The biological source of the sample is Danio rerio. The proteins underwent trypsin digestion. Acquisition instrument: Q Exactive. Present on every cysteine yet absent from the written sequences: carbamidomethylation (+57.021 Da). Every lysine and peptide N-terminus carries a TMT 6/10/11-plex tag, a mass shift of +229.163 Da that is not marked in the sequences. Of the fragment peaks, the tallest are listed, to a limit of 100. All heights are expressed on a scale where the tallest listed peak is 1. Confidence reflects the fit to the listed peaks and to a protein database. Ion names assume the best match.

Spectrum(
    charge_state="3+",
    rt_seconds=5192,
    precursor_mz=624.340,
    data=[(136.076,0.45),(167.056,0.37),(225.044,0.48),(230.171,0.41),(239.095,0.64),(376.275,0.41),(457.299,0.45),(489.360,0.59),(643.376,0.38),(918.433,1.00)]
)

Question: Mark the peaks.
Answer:
mz,ion
136.076,imm. Y
230.171,tag ion
376.275,y_1
457.299,b_2
489.360,y_2
643.376,b_3
918.433,b_5

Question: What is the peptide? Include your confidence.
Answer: NLWCDTVYTLK, high